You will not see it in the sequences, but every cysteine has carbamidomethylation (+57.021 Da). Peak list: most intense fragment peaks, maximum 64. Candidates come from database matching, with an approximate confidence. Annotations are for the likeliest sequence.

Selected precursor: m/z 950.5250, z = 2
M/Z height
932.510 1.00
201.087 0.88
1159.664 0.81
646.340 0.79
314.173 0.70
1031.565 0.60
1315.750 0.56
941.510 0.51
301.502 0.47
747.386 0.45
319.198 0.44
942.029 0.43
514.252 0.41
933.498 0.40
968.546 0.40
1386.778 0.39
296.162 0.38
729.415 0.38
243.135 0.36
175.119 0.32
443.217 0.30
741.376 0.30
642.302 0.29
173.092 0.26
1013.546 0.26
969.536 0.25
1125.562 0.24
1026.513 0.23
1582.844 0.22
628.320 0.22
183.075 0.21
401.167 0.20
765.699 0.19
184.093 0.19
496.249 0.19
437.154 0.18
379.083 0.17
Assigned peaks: 173.092 = a2, 183.075 = b2-H2O, 201.087 = b2, 243.135 = internal-LE, 296.162 = b3-H2O, 314.173 = b3, 319.198 = y3, 443.217 = b4, 496.249 = b5-H2O, 514.252 = b5, 628.320 = y6-H2O, 642.302 = b7, 646.340 = y6, 729.415 = y15^2, 741.376 = b8, 747.386 = y7, 932.510 = y9, 941.510 = precursor-H2O^2, 968.546 = b10, 1013.546 = y10-H2O, 1031.565 = y10, 1159.664 = y11, 1315.750 = y13, 1386.778 = y14
Possible peptides:
  EALEAAGVKVGKTPTETAK (99%)
Modifications: none
Chemical formula: C82H142N22O29
Monoisotopic mass: 1899.0313 Da
Precursor mass error: +2.2 ppm
Intensity explained: 76%
Protein match: Succinate--CoA ligase [ADP-forming] subunit alpha (sucD, A0ABY6IDA1)
Species: Streptomyces peucetius

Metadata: Sample source (organism): Streptomyces peucetius subsp. caesius. Proteins were cut into peptides with trypsin. The instrument was Q Exactive HF, and the fragmentation method was HCD.